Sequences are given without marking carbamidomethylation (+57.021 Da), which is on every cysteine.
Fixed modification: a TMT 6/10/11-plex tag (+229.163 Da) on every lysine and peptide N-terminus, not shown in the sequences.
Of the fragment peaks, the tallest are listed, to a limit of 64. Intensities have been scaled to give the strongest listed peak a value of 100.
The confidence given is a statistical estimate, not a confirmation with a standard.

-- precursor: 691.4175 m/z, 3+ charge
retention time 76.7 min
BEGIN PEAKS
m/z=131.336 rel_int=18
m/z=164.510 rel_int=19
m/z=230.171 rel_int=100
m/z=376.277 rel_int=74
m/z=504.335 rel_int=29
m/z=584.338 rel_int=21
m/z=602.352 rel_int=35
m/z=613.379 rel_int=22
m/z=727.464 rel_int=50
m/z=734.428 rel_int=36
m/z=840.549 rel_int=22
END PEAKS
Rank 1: RVLELIQSGITEGAK
Probability correct: 90%
Elemental formula: C86[13C]8H164N22[15N]2O27
Monoisotopic mass: 2071.2407 Da
Precursor error: -4.8 ppm
Bonds covered: 6 of 14
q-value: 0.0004
Species: Danio rerio
Neutral mass: 2071.231 Da
Order not fixed by the main ion series: R1-E4, I6-G9, T11-E12, G13-A14
Matched peaks: 230.17 tag ion, 376.28 y1, 504.34 y3, 613.38 b9^2, 727.46 b4, 734.43 y5, 840.55 b5

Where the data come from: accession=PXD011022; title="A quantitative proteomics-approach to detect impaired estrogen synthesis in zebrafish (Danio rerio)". The sample was sourced from Danio rerio. Recorded for this sample: material: testis; time: 21 days exposure. The peptides result from digestion with trypsin. What were the spectra measured on? Q Exactive.